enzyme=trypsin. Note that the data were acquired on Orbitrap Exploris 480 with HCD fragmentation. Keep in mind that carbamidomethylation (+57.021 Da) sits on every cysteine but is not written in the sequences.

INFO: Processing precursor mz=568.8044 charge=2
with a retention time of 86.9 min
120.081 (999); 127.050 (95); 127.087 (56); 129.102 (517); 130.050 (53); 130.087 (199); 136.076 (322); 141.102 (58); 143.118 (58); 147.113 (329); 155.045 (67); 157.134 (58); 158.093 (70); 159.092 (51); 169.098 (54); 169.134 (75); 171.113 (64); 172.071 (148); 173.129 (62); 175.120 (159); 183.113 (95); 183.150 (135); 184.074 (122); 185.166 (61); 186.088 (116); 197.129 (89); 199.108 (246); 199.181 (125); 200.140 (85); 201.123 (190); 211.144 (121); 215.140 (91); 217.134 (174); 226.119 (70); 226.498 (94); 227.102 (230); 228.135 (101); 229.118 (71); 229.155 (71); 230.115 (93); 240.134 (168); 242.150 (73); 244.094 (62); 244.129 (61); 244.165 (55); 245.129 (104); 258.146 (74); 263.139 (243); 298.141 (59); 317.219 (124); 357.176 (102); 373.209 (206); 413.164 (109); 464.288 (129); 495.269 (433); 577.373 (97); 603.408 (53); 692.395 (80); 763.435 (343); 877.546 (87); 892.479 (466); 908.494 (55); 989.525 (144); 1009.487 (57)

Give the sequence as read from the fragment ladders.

The precursor ion (m/z 568.8044, charge 2+) has a neutral mass of 1135.594 Da.

y series, C-terminal end first, starting from the mass of water plus a proton (19.018):
y1 147.113: +128.095 = K
y3 317.219: +170.106 = a gap that may be A + V, or G + L/I (this step gives no order)
y4 464.288: +147.069 = F
y5 577.373: +113.085 = L/I
y6 692.395: +115.022 = D
y7 763.435: +71.040 = A
y8 892.479: +129.044 = E
y9 989.525: +97.046 = P
MH+ exceeds the last y ion by 147.08, corresponding to F

From these steps alone: FPEADLF<170.106>K. L = Leu or Ile.

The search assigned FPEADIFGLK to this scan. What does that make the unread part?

170.106 Da is GL, whose residues add up to 170.106.
Total: 1135.591 Da calculated, 1135.594 Da from the precursor.

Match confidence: 0.99
Fragment assignments:
120.08 imm(F)
129.10 y1-H2O
130.09 y1-NH3
143.12 internal-GL-CO
147.11 y1
171.11 internal-GL
199.11 internal-PE-CO
201.12 internal-DI-CO
217.13 a2
227.10 internal-PE
229.12 internal-DI
245.13 b2
298.14 internal-PEA
317.22 y3
413.16 internal-PEAD
464.29 y4
495.27 y9²⁺
577.37 y5
692.40 y6
763.44 y7
892.48 y8
989.53 y9